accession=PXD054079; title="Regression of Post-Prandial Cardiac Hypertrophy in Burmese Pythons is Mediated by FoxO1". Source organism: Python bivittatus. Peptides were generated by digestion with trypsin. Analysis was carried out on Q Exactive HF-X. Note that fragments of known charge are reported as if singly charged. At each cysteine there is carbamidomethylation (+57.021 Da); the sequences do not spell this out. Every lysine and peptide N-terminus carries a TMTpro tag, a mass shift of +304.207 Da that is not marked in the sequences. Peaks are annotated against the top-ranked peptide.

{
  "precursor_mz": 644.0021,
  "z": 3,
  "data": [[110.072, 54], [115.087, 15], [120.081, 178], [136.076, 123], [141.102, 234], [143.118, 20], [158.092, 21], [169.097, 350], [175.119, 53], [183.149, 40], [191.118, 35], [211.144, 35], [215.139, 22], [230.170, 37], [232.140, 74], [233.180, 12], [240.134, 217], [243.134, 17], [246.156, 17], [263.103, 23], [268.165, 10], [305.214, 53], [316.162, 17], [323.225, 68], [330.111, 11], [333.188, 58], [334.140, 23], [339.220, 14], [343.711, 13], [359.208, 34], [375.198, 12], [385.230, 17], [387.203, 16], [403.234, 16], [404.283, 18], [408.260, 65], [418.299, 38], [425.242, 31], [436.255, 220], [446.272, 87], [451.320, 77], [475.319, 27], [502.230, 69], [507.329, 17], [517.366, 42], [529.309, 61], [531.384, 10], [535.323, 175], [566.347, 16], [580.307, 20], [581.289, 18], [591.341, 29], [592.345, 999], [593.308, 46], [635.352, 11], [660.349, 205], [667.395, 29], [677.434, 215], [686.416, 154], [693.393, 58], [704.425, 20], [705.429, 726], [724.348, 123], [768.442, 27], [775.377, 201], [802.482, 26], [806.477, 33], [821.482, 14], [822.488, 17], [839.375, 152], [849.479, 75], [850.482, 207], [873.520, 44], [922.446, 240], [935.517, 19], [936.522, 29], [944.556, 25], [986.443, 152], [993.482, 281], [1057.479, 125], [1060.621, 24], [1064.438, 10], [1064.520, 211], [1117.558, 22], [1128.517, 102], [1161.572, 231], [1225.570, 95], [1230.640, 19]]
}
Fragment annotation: 592.345 b3; 705.429 b4; 169.097 internal-PA; 993.482 y9-CH4SO; 922.446 y8-CH4SO; 141.102 internal-PA-CO; 1161.572 y11-CH4SO; 436.255 b1; 240.134 internal-PAA; 677.434 a4; 1064.520 y10-CH4SO; 660.349 y6-CH4SO; 775.377 y7-CH4SO; 120.081 F immonium; 535.323 b2; 839.375 y7; 986.443 y8; 1057.479 y9; 724.348 y6; 1128.517 y10; 1225.570 y11; 446.272 y4; 232.140 y2; 502.230 internal-PAAFD; 408.260 a1; 529.309 y5-CH4SO; 333.188 y3; 305.214 intact tag; 175.119 y1; 593.308 y5; 873.520 b6; 183.149 internal-IP-CO; 211.144 internal-IP; 802.482 b5; 944.556 b7; 334.140 internal-AFD; 263.103 internal-FD; 215.139 internal-LT; 158.092 y1-NH3; 507.329 a2; 316.162 y3-NH3; 387.203 internal-PAAF; 268.165 internal-GIP
ID: MVGIPAAFDMM[+15.9949]LTGR
Match probability: 95%
Modified residues: oxidation on M11
Molecular formula: C78[13C]7H141N19[15N]2O23S3
Calculated mass: 1928.9847 Da
Precursor error: -0.1 ppm
Intensity explained: 80%
Bond coverage: 14 of 14
Protein match: Trifunctional enzyme subunit alpha, mitochondrial (HADHA, A0A9F2NGY9)
Location: 197-211
Organism: Python bivittatus
Neutral mass: 1928.984 Da
Order taken from the database: none